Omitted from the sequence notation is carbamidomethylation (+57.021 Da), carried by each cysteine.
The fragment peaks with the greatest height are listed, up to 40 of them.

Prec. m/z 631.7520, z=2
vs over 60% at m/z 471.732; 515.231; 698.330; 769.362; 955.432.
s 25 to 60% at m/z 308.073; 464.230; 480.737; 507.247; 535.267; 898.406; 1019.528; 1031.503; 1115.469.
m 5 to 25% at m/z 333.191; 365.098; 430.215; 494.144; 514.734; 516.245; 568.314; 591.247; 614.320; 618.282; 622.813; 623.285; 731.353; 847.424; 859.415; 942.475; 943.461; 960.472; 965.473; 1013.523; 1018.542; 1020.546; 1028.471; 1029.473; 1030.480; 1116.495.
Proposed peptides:
#1 M[+15.9949]CGEAYAMSAR [0.99]
Mods: oxidation on M1; Chemical formula: C49H79N15O18S3; Calculated monoisotopic mass: 1261.4890 Da; Mass error: +0.4 ppm; Intensity explained: 41%; Cleavages seen: 8 of 10; Protein match: Vitamin B12-dependent ribonucleotide reductase (MXAN_2925, Q1D887); Residues: 473-483; Protein's organism: Myxococcus xanthus; Observed mass: 1261.489 Da; Order taken from the database: S9-R11
Explained peaks: 308.073 -> b2; 333.191 -> y3; 365.098 -> b3; 464.230 -> y4; 494.144 -> b4; 535.267 -> y5; 698.330 -> y6; 769.362 -> y7; 898.406 -> y8; 955.432 -> y9; 1115.469 -> y10

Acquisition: Sample origin: Myxococcus xanthus DK 1622. Experimental condition: strain: DK1622 background; material: cells. Digestion: trypsin. These are HCD spectra acquired on Orbitrap Exploris 480.